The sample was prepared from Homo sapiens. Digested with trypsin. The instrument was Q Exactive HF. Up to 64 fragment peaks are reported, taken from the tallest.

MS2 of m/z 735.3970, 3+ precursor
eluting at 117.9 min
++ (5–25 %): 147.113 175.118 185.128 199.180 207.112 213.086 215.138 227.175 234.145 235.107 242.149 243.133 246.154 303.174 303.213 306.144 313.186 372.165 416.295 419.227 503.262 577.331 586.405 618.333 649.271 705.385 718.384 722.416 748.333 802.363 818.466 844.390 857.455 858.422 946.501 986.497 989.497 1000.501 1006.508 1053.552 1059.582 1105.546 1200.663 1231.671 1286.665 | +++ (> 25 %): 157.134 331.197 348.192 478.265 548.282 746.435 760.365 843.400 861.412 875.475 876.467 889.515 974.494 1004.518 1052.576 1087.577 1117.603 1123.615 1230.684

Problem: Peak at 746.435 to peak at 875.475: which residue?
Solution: It works out to 129.040, which fits glutamate (E) (residue mass 129.043).

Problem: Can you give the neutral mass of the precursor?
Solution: Computed: 2203.169 Da. Method: (m/z − 1.00728) × 3.

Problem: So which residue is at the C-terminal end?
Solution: The residue is lysine (K).

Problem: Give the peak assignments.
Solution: {"y1": 147.113, "internal LL-CO": 199.180, "internal PD": 213.086, "internal TL": 215.138, "internal LL": 227.175, "internal LE": 243.133, "y2": 303.213, "y3": 416.295, "b4": 548.282, "y5": 586.405, "y6": 746.435, "b6": 760.365, "b7-H2O": 843.400, "b7-NH3": 844.390, "b7": 861.412, "y7": 875.475, "a8": 946.501, "b8": 974.494, "y8": 1004.518, "a9": 1059.582, "b9": 1087.577, "y9": 1117.603, "b10": 1200.663, "y10": 1230.684}

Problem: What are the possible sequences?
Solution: DRYLPDTLLLEEC[Carbamidomethyl]GLLRK, probability 0.99

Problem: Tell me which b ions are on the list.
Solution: b4, b6, b7, b8, b9 and b10.